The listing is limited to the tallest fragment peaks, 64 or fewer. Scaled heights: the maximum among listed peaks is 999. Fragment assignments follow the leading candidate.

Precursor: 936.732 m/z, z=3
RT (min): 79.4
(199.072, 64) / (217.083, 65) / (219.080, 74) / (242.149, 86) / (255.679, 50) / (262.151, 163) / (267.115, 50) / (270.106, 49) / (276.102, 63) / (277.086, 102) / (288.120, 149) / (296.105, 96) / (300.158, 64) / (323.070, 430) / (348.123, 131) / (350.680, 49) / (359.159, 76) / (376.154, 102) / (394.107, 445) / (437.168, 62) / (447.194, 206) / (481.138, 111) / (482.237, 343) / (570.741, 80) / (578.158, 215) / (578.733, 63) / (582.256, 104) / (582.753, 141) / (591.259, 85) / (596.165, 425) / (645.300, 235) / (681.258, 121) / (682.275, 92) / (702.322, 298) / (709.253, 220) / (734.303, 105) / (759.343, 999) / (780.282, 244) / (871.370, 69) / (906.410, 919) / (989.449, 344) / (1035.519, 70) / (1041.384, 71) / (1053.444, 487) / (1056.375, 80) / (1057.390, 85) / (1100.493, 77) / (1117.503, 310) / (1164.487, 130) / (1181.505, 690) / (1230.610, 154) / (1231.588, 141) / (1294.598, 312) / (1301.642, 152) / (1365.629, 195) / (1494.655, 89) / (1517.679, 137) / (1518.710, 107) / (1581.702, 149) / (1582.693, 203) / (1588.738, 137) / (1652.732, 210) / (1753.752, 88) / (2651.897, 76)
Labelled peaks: int(SE-18) (199.072) | int(SE) (217.083) | int(AM[Oxidation]) (219.080) | int(IQ) (242.149) | y2 (262.151) | int(QM[Oxidation]) (276.102) | int(M[Oxidation]E) (277.086) | int(ASE) (288.120) | a2 (296.105) | int(DIA) (300.158) | int(AM[Oxidation]E) (348.123) | int(ASEA) (359.159) | int(M[Oxidation]EV) (376.154) | int(YASD) (437.168) | int(DIAM[Oxidation]) (447.194) | y4 (482.237) | y10-18(2+) (582.256) | y10-18(2+)+i (582.753) | y10(2+) (591.259) | y5 (645.300) | y6 (702.322) | y7 (759.343) | y8 (906.410) | y9-64 (989.449) | y9 (1053.444) | b9 (1057.390) | y10-64 (1117.503) | y10-17 (1164.487) | y10 (1181.505) | y11 (1294.598) | y12 (1365.629) | y13 (1494.655) | y14 (1581.702) | y14+i (1582.693) | y15-64 (1588.738) | y15 (1652.732)
Candidates:
1) C[Carbamidomethyl]YASDIAM[Oxidation]EVASEAIQM[Oxidation]FGGYGYSR (highly likely)
Mods: carbamidomethylation on C1, oxidation on M8 and oxidation on M17; Theoretical neutral mass: 2807.1877 Da; Matched intensity: 67%; Protein match: Acyl-CoA dehydrogenase, C-terminal domain protein (ANACAC_01346, B0MCQ4)

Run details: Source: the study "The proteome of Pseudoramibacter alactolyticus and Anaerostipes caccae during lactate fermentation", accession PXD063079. Organisms in this study: Anaerostipes caccae and Pseudoramibacter alactolyticus. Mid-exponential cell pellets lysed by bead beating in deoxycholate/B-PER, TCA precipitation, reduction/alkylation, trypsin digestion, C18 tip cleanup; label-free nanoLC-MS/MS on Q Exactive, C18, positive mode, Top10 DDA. Sample conditions: material: cells; time: mid-exponential phase. Protease used: trypsin. For these measurements the instrument was Q Exactive and fragmentation was done by HCD.